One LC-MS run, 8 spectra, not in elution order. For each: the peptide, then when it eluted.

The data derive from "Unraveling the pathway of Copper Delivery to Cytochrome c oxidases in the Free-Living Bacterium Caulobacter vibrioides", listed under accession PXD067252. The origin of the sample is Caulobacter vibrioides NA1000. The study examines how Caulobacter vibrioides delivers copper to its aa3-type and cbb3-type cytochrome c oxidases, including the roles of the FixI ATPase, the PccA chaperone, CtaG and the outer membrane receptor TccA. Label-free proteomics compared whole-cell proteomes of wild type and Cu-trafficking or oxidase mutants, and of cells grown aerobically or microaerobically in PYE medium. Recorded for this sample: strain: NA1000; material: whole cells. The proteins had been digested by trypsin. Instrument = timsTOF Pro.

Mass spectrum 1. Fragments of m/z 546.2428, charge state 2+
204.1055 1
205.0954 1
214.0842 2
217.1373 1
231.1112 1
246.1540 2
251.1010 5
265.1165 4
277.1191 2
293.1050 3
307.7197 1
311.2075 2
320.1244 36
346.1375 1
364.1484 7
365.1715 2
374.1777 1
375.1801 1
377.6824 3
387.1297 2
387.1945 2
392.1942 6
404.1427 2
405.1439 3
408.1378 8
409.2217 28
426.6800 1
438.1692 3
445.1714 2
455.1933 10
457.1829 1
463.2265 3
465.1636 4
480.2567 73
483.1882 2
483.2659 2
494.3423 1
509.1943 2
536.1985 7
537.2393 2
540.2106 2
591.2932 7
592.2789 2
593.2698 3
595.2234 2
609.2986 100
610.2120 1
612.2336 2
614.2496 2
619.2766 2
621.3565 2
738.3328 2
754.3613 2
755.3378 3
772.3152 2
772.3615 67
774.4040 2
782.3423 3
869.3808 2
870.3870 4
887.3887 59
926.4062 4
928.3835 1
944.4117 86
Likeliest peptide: FGDYEAYAR (almost certain)
Fragment assignments: 246.1540: y2, 409.2217: y3, 480.2567: y4, 609.2986: y5, 772.3615: y6, 887.3887: y7, 944.4117: y8, 205.0954: b2, 320.1244: b3, 483.1882: b4, 612.2336: b5, 392.1942: y3-NH3, 463.2265: y4-NH3, 591.2932: y5-H2O, 592.2789: y5-NH3, 755.3378: y6-NH3, 377.6824: y6-H2O^2, 869.3808: y7-H2O, 926.4062: y8-H2O, 455.1933: a4, 537.2393: prec-H2O^2, 346.1375: int YEA-H2O, 364.1484: int YEA, 408.1378: int DYE, 465.1636: int GDYE
RT (min): 26.4

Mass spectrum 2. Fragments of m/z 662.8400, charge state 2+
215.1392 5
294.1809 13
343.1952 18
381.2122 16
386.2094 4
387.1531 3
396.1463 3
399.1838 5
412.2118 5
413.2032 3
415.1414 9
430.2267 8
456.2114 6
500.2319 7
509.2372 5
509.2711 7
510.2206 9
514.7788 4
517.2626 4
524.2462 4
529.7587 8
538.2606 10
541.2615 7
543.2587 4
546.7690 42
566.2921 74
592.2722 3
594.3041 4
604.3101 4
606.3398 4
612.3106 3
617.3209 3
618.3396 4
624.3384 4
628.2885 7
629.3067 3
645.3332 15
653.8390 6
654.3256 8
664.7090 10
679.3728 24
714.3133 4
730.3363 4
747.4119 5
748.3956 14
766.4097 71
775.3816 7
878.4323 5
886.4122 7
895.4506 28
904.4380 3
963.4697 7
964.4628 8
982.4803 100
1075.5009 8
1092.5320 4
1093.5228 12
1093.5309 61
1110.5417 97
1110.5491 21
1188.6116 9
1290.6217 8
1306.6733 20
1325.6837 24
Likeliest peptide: TLQSESLGQSFK (almost certain)
Fragment assignments: 294.1809: y2, 381.2122: y3, 509.2711: y4, 566.2921: y5, 679.3728: y6, 766.4097: y7, 895.4506: y8, 982.4803: y9, 1110.5417: y10, 612.3106: y11^2, 215.1392: b2, 343.1952: b3, 430.2267: b4, 748.3956: y7-H2O, 878.4323: y8-NH3, 964.4628: y9-H2O, 1092.5320: y10-H2O, 1093.5228: y10-NH3, 546.7690: y10-H2O^2, 413.2032: b4-NH3, 541.2615: b5-H2O, 628.2885: b6-H2O, 653.8390: prec-H2O^2, 654.3256: prec-NH3^2
RT (min): 28.5

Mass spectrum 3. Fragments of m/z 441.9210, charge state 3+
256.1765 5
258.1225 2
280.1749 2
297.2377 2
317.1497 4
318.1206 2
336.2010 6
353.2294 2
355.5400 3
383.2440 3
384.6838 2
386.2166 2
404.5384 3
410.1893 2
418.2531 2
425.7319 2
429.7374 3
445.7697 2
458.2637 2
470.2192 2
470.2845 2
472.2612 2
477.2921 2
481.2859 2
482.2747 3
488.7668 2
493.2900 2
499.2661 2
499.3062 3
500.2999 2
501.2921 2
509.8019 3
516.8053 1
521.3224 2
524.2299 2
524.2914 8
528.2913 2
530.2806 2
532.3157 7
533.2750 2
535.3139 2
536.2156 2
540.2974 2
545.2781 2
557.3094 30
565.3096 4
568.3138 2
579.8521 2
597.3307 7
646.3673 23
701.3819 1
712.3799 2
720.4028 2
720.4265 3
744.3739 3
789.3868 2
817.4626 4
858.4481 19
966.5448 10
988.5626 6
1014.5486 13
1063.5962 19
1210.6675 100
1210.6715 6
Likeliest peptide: LPVRPDLRPGGF (almost certain)
Fragment assignments: 646.3673: y6, 858.4481: y8, 1014.5486: y9, 557.3094: y10^2, 1210.6675: y11, 744.3739: y7-NH3, 499.2661: y9-NH3^2, 597.3307: y11-NH3^2, 256.1765: int VR, 353.2294: int PVR, 482.2747: int RPDL, 565.3096: int PVRPD
RT (min): 34.3

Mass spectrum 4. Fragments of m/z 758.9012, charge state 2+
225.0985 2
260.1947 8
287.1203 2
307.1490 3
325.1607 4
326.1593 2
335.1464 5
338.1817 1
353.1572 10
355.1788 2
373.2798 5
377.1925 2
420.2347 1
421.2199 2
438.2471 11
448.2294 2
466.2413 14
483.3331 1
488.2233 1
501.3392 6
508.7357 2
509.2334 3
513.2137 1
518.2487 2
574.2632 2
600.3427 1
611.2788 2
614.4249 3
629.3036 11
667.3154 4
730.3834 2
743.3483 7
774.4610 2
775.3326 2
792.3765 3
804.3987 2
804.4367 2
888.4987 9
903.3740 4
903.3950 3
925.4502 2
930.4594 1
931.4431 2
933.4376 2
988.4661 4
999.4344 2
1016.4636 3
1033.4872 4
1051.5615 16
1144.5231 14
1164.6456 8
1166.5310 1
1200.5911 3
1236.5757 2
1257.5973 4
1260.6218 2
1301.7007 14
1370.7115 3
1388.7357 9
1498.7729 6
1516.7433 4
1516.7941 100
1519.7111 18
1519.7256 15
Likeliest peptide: GASHLYNC[Carbamidomethyl]LQLLK (almost certain)
Fragment assignments: 260.1947: y2, 373.2798: y3, 501.3392: y4, 614.4249: y5, 774.4610: y6, 888.4987: y7, 1051.5615: y8, 1164.6456: y9, 1301.7007: y10, 1388.7357: y11, 730.3834: y12^2, 353.1572: b4, 466.2413: b5, 629.3036: b6, 743.3483: b7, 903.3740: b8, 1016.4636: b9, 508.7357: b9^2, 1144.5231: b10, 1257.5973: b11, 483.3331: y4-H2O, 335.1464: b4-H2O, 448.2294: b5-H2O, 999.4344: b9-NH3, 325.1607: a4, 438.2471: a5, 988.4661: a9, 1516.7941: prec, 225.0985: int SH, 338.1817: int SHL, 509.2334: b9^2 13C
RT (min): 37.1

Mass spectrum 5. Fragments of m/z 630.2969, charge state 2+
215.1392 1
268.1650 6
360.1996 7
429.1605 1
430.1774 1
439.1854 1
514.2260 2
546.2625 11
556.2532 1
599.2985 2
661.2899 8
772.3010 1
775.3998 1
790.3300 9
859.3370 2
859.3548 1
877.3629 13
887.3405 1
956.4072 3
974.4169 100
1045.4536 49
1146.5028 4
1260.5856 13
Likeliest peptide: ITAPSEDGEGGAR (almost certain)
Fragment assignments: 360.1996: y4, 546.2625: y6, 661.2899: y7, 790.3300: y8, 877.3629: y9, 439.1854: y9^2, 974.4169: y10, 1045.4536: y11, 1146.5028: y12, 215.1392: b2, 599.2985: b6, 859.3548: y9-H2O, 430.1774: y9-H2O^2, 956.4072: y10-H2O, 514.2260: y11-H2O^2, 268.1650: b3-H2O, 429.1605: int PSED
RT (min): 17.6

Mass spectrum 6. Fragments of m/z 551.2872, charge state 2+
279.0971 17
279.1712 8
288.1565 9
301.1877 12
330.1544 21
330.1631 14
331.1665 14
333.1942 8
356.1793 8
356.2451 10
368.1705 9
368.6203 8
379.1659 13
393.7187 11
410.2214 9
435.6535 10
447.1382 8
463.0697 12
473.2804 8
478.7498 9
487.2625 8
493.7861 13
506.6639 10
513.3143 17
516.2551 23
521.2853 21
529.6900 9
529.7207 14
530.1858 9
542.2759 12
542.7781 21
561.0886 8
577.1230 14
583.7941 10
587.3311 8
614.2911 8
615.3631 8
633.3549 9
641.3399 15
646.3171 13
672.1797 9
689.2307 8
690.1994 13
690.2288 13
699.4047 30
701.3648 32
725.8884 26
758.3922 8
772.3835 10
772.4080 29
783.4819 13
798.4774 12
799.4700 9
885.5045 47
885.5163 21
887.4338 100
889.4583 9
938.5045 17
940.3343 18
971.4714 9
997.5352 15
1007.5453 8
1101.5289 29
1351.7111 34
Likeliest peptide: TLDANNNIAR (almost certain)
Fragment assignments: 473.2804: y4, 587.3311: y5, 701.3648: y6, 772.4080: y7, 887.4338: y8, 330.1631: b3, 542.2759: prec-H2O^2, 542.7781: prec-NH3^2
RT (min): 29.0

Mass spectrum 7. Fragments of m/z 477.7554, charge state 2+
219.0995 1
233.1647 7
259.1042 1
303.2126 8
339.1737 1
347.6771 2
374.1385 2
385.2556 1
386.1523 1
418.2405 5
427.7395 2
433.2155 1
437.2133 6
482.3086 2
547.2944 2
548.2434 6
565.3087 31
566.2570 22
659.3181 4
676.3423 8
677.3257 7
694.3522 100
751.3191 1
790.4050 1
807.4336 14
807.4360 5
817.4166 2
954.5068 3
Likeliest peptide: FIEFDRK (almost certain)
Fragment assignments: 303.2126: y2, 418.2405: y3, 565.3087: y4, 694.3522: y5, 347.6771: y5^2, 807.4360: y6, 547.2944: y4-H2O, 676.3423: y5-H2O, 677.3257: y5-NH3, 790.4050: y6-NH3, 233.1647: a2, 954.5068: prec, 548.2434: int EFDR
RT (min): 25.2

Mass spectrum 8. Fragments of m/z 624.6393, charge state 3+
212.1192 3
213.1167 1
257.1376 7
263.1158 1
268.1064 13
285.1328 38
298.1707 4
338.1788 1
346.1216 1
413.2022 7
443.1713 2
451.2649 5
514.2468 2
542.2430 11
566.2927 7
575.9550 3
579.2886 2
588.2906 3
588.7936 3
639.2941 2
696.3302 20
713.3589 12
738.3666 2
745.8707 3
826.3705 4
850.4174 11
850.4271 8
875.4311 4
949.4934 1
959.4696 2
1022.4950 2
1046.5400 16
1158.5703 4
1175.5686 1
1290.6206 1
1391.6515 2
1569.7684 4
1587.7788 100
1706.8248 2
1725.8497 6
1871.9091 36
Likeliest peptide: FHPVTDEPVHFDLYR (almost certain)
Fragment assignments: 338.1788: y2, 451.2649: y3, 566.2927: y4, 713.3589: y5, 850.4174: y6, 949.4934: y7, 1046.5400: y8, 1175.5686: y9, 588.2906: y9^2, 1290.6206: y10, 1391.6515: y11, 696.3302: y11^2, 745.8707: y12^2, 1587.7788: y13, 285.1328: b2, 826.3705: b7, 1022.4950: b9, 1158.5703: y9-NH3, 579.2886: y9-H2O^2, 1569.7684: y13-H2O, 1706.8248: y14-H2O, 257.1376: a2, 1871.9091: prec, 346.1216: int TDE, 413.2022: int PVTD, 542.2430: int PVTDE, 639.2941: int PVTDEP, 588.7936: y9^2 13C
RT (min): 37.4